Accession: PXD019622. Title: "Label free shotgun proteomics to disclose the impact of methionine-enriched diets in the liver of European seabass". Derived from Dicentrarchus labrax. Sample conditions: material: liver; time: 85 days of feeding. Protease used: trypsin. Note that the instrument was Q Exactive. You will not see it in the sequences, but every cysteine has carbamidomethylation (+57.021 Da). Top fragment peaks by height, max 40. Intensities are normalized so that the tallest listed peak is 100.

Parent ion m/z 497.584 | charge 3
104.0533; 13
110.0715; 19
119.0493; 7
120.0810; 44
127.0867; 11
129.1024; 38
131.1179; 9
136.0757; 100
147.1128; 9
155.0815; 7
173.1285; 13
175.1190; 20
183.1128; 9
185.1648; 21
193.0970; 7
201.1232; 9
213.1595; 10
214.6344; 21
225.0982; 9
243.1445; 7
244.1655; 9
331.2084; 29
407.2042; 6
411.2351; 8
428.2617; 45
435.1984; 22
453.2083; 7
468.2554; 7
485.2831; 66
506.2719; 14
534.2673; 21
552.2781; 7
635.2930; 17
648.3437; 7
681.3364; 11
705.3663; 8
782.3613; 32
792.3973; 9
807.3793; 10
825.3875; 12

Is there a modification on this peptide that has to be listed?
Nope.

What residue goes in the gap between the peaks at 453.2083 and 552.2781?
A gap of 99.0698 fits valine (V), residue mass 99.0684.

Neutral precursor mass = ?
Take the m/z, subtract 1.00728, multiply what remains by 3, and you get 1489.730 Da.

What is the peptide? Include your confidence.
EVSHVFSGYGPGVR (0.99)

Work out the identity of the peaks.
mz,ion
110.0715,imm H
120.0810,imm F
127.0867,internal GP-CO
136.0757,imm Y
155.0815,internal GP
175.1190,y(1)
201.1232,a(2)
214.6344,y(4)^2
225.0982,internal SH
243.1445,y(5)^2
331.2084,y(3)
411.2351,y(4)-NH3
428.2617,y(4)
435.1984,b(4)-H2O
453.2083,b(4)
468.2554,y(5)-NH3
485.2831,y(5)
534.2673,b(5)-H2O
552.2781,b(5)
648.3437,y(6)
681.3364,b(6)-H2O
705.3663,y(7)
792.3973,y(8)
825.3875,b(8)-H2O

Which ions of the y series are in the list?
y1, y3, y4, y5, y6, y7 and y8.

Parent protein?
F-box only protein 50 (nccrp1, A0A8P4KRH4), residues 185 to 198.

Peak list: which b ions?
b4 and b5.